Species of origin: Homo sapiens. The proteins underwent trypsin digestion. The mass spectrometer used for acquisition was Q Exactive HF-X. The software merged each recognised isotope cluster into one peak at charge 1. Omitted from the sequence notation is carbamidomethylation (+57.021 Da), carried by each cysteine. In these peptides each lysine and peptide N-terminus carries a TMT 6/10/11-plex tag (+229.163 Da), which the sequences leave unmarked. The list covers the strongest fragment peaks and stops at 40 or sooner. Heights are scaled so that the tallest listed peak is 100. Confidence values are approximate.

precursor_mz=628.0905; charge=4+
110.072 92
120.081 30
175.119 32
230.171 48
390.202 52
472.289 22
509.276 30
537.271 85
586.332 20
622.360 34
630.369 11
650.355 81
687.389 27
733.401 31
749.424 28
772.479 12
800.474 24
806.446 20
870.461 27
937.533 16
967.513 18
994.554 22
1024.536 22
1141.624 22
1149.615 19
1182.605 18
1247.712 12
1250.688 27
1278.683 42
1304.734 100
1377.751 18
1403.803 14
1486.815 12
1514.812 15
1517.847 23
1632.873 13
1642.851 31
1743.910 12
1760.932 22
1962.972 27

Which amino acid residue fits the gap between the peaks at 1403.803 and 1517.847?
The peaks are 114.044 apart, matching asparagine (N) with residue mass 114.043.

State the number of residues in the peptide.
Residue count: 18.

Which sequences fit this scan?
CFIVGADNVGSKQMQQIR
How sure: 99%

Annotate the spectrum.
* 120.081 = imm. F
* 175.119 = y_1
* 230.171 = tag ion
* 390.202 = b_1
* 509.276 = a_2
* 537.271 = b_2
* 622.360 = a_3
* 650.355 = b_3
* 749.424 = b_4
* 806.446 = b_5
* 1247.712 = y_8
* 1304.734 = y_9
* 1403.803 = y_10
* 1517.847 = y_11
* 1632.873 = y_12
* 1743.910 = y_14-NH3
* 1760.932 = y_14

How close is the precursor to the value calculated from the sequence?
Expected m/z 628.0909; deviation -0.7 ppm.